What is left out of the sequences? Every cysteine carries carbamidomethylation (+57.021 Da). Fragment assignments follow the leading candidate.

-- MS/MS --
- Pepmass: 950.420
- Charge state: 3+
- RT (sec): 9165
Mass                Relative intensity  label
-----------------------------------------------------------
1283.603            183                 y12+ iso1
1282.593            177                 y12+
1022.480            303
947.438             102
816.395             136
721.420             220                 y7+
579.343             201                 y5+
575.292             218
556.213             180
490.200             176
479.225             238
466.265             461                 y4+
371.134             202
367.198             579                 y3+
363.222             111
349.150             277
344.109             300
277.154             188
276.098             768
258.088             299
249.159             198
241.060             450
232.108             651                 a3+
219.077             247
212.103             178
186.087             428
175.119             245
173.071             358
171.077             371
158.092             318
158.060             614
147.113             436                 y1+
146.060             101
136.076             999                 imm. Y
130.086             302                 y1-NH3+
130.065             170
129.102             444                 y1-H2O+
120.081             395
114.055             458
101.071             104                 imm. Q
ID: MAGWN[Deamidated]AYIDNLMADGTCQDAAIVGYK [0.25]; MAGWNAYIDN[Deamidated]LMADGTCQDAAIVGYK [0.20]; MAGWNAYIDNLMADGTCQ[Deamidated]DAAIVGYK [0.10]; anything else [0.45]
The site of the modification is ambiguous.

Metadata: Organism of origin: Homo sapiens. Experimental condition: material: peripheral blood mononuclear cells; treatment: inflammatory stimulation; extract: cytoplasmic protein fraction; method: Q Exactive, shotgun LC-MS/MS. Protein cleavage by trypsin. Method used for fragmentation: HCD.